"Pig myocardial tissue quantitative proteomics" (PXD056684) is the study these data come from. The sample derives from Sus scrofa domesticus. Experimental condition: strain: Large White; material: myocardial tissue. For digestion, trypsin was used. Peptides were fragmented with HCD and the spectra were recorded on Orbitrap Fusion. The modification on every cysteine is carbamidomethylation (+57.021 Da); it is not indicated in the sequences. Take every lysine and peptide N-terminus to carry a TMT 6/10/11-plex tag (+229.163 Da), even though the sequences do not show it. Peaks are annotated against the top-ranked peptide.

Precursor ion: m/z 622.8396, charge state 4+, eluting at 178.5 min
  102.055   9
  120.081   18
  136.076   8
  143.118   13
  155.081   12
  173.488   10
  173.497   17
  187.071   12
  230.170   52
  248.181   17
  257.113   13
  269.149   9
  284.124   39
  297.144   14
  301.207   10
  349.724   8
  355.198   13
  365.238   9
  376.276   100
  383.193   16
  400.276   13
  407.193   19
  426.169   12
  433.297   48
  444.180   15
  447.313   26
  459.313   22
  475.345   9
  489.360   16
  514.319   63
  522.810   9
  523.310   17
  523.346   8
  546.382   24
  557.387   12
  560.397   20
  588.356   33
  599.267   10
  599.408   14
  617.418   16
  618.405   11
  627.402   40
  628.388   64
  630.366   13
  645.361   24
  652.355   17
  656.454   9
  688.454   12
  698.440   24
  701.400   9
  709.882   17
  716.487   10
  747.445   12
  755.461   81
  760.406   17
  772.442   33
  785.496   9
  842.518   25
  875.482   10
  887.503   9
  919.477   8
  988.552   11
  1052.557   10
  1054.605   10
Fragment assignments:
  376.28 y1 +K
  523.31 y2 +M[Oxidation]
  652.36 y3 +E
  1052.56 y7
  301.21 b1 +A
  400.28 b2 +V
  514.32 b3 +N
  627.40 b4 +I
  698.44 b5 +A
  755.46 b6 +G
  1054.61 b9 +IGE
  459.31 y2-CH4SO
  588.36 y3-CH4SO
  887.50 y6-CH4SO
  988.55 y7-CH4SO
  599.41 a4
  284.12 internal-GEP
  383.19 internal-PGEV
  599.27 internal-PGEVTD
  102.06 imm. E
  230.17 whole tag
Best match: AVNIAGIGEPGEVTDAIEM[Oxidation]K
Posterior probability: 0.99
Alternatives: none
Modifications: oxidation on M19 | Molecular formula: C102[13C]8H184N24[15N]2O36S | Theoretical neutral mass: 2487.3296 Da | Bonds covered: 11 of 19 | Neutral mass: 2487.329 Da